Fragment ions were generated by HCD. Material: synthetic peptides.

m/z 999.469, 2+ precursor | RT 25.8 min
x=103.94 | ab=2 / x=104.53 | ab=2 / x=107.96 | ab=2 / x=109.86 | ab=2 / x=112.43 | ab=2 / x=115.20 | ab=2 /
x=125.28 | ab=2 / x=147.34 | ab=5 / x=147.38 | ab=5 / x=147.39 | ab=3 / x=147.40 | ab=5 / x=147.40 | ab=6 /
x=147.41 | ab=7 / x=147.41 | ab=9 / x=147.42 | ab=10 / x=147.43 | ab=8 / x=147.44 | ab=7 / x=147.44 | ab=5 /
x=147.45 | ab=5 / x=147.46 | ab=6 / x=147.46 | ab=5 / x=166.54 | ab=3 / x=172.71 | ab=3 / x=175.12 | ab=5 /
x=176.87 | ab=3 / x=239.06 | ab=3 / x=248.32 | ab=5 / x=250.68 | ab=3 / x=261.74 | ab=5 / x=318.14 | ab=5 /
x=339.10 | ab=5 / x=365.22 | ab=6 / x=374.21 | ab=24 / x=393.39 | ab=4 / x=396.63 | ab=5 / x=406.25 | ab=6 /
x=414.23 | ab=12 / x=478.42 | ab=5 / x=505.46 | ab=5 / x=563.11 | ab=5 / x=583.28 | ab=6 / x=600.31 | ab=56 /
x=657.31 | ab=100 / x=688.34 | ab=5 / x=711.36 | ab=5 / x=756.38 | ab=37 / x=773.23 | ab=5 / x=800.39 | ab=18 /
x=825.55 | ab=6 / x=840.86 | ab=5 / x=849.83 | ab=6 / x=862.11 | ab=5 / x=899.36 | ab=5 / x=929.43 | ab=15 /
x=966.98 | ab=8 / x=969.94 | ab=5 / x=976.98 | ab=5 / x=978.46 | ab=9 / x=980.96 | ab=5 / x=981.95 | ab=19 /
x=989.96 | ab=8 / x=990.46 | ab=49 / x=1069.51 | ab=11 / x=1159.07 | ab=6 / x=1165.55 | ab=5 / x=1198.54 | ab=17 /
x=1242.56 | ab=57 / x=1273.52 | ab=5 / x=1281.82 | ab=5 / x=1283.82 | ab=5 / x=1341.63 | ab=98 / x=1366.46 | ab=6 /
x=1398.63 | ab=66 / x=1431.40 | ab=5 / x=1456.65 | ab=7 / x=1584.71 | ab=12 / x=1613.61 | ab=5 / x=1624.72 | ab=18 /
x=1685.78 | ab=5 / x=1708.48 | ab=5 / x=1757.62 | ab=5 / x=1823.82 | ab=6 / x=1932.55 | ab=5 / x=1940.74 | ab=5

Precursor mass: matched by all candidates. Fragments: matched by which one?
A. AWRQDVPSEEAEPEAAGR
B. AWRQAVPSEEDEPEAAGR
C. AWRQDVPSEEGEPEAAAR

AWRQDVPSEEAEPEAAGR, option A. For the b and y ions, the match counts are 17 for A, 9 for B and 13 for C.

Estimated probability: 99%
Identified fragments:
ion	m/z
b(5)	657.31
y(13)	1341.63
b(12)	1398.63
y(12)	1242.56
y(6)	600.31
parent-H2O++	990.46
b(6)	756.38
y(4)	374.21
b(14)	1624.72
y(8)	800.39
b(10)	1198.54
y(9)	929.43
b(3)	414.23
y(15)	1584.71
b(9)	1069.51
y(14)	1456.65
y(6)-NH3	583.28
b(17)	1823.82
y(1)	175.12